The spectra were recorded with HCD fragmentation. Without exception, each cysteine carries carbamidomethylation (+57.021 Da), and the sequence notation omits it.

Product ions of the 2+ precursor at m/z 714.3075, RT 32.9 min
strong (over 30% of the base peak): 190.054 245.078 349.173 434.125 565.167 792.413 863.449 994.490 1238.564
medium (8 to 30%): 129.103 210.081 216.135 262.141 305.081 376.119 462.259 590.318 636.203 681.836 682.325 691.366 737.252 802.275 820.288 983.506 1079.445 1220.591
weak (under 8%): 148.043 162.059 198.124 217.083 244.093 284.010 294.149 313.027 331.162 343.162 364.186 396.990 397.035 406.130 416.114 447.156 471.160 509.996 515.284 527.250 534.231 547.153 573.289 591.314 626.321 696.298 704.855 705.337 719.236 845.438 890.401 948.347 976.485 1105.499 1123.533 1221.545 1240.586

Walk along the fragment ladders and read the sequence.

Since the precursor at m/z 714.3075 has charge 2+, its neutral mass is 1426.600 Da.

y ladder (C-terminus first), start = water + proton (19.018):
y2 262.141: +243.123 = maybe D + K, or R + S; order not shown
y3 349.173: +87.032 = S
y4 462.259: +113.086 = L/I
y5 590.318: +128.059 = Q
y6 691.366: +101.048 = T
y7 792.413: +101.047 = T
y8 863.449: +71.036 = A
y9 994.490: +131.041 = M
y10 1123.533: +129.043 = E
y11 1238.564: +115.031 = D
From: last y ion; to: whole peptide (MH+); difference: 189.04 = M(+15.99) with the terminal +42.01

b ions in order from the N-terminus, measured from a proton (1.007):
b1 190.054: +189.047 = M(+15.99) with the terminal +42.01
b2 305.081: +115.027 = D
b3 434.125: +129.044 = E
b4 565.167: +131.042 = M
b5 636.203: +71.036 = A
b6 737.252: +101.049 = T
b? 1079.445: +342.193 = maybe R + W; order not shown
From the end of the b ladder to the whole peptide (MH+, less water): 330.15 = a stretch that the mass alone does not identify

Together the steps give [+42.0106]-M[+15.9949]DEMATTQLS(243.123 Da), with each open stretch written as its mass. Leu and Ile weigh the same, so both are written L.

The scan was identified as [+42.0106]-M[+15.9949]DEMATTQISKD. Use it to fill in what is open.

The gap of 243.123 is KD, calculated 243.122.
The whole peptide comes to 1426.596 Da, against 1426.600 measured.

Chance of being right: 99%
Matched peaks: {"y2": 262.141, "y3": 349.173, "y4": 462.259, "y5": 590.318, "y6": 691.366, "y7": 792.413, "y8": 863.449, "y9": 994.490, "y10": 1123.533, "y11": 1238.564, "b1": 190.054, "b2": 305.081, "b3": 434.125, "b4": 565.167, "b5": 636.203, "b6": 737.252, "b9": 1079.445, "y3-H2O": 331.162, "y5-NH3": 573.289, "y8-H2O": 845.438, "y9-H2O": 976.485, "y11-NH3": 1221.545, "b3-H2O": 416.114, "b4-H2O": 547.153, "b6-H2O": 719.236, "b7-H2O": 820.288, "b8-H2O": 948.347, "a1": 162.059, "a3": 406.130, "int SK-H2O": 198.124, "int SK": 216.135, "int DE-CO": 217.083, "int DE": 245.078, "int DEM": 376.119, "int DEMA": 447.156}